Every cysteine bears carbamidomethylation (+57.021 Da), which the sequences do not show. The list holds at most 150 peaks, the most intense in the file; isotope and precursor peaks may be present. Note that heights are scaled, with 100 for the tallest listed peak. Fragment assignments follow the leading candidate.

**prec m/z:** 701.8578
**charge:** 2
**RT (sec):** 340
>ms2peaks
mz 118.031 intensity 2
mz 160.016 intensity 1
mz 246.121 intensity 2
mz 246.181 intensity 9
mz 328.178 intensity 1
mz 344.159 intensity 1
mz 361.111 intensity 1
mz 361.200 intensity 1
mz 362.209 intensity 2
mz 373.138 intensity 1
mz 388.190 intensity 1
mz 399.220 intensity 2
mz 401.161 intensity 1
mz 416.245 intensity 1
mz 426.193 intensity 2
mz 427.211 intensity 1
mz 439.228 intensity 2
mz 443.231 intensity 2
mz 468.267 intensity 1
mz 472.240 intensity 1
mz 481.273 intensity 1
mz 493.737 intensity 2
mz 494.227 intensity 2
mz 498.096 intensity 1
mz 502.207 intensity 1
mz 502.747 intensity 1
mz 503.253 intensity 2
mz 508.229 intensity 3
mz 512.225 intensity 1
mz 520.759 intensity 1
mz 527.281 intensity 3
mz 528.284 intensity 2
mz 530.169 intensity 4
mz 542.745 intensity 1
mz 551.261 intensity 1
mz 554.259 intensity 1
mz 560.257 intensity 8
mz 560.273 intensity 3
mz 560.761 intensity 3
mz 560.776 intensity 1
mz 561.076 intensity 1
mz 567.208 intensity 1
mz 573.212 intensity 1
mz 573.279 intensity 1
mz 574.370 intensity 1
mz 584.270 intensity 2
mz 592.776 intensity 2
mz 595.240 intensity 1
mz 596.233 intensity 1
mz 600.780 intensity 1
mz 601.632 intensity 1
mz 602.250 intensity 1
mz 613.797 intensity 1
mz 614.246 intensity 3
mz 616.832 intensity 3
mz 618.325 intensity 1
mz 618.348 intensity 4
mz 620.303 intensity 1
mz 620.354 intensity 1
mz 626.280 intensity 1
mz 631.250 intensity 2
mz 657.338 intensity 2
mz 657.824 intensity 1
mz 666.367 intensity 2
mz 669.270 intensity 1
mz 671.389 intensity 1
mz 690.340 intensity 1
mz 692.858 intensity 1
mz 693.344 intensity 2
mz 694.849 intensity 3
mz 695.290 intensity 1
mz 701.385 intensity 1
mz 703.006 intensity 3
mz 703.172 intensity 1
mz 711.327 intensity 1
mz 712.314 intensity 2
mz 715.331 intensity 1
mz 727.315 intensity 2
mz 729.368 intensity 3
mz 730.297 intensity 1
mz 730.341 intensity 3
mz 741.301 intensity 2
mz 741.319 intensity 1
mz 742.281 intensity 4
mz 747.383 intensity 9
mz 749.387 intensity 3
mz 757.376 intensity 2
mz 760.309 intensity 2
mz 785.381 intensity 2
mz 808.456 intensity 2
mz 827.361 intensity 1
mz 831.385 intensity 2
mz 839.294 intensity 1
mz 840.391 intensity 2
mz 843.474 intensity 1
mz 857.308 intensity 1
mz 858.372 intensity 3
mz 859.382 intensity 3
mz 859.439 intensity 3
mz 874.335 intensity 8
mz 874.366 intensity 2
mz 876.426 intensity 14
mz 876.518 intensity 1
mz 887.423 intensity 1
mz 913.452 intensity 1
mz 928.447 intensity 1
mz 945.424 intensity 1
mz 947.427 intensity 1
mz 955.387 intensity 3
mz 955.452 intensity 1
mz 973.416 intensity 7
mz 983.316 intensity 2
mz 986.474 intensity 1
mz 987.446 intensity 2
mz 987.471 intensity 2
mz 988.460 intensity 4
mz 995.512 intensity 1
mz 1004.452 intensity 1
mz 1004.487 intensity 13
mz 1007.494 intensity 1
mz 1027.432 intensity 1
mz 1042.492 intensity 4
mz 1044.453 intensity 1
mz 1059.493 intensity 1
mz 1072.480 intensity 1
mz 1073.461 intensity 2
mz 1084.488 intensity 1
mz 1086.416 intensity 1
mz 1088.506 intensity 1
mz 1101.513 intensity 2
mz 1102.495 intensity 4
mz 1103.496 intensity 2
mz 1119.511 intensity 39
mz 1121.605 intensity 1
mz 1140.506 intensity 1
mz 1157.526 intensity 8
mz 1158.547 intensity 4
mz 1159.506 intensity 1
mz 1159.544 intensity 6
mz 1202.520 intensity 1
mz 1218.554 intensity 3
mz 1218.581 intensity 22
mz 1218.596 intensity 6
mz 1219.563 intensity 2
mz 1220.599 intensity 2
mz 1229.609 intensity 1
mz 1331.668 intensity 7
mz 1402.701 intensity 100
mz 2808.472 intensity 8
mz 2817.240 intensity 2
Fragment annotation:
m/z 246.181: y2+
m/z 361.200: y3+
m/z 399.220: b4+
m/z 472.240: y4-H2O+
m/z 493.737: y8-H2O++
m/z 494.227: y8-NH3++
m/z 502.747: y8++
m/z 527.281: b5+
m/z 551.261: y9-H2O++
m/z 560.257: y9++
m/z 560.761: y9++ M+1
m/z 600.780: y10-H2O++
m/z 618.348: y5+
m/z 657.338: y11-H2O++
m/z 657.824: y11-NH3++
m/z 692.858: parent-H2O++
m/z 693.344: parent-NH3++
m/z 729.368: y6-H2O+
m/z 747.383: y6+
m/z 876.426: y7+
m/z 913.452: b8+
m/z 986.474: y8-H2O+
m/z 987.471: y8-NH3+
m/z 1004.487: y8+
m/z 1042.492: b9+
m/z 1101.513: y9-H2O+
m/z 1102.495: y9-NH3+
m/z 1103.496: y9-NH3+ M+1
m/z 1119.511: y9+
m/z 1140.506: b10-NH3+
m/z 1157.526: b10+
m/z 1218.581: y10+
m/z 1331.668: y11+
m/z 1402.701: parent+
Top candidate: ALVDQEEKEDVK
Posterior probability: 0.99
Lower-ranked matches: nothing close
Modified residues: none
Molecular formula: C59H99N15O24
Precursor mass error: +1.6 ppm
Explained intensity: 56%
Cleavages seen: 10 of 11
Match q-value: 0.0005
Protein match: ATP synthase peripheral stalk subunit d, mitochondrial (Atp5pd, Q9DCX2)
Position in protein: 88-99
Organism: Mus musculus
Measured neutral mass: 1401.701 Da
Residues whose order the peaks leave open: V11-K12

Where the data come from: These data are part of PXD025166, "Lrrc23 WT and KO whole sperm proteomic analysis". The sample analysed here came from Mus musculus. Experimental condition: material: sperm; genotype: wild type; extract: urea lysate, trypsin digest. The digest was prepared with trypsin. Source instrument: timsTOF Pro.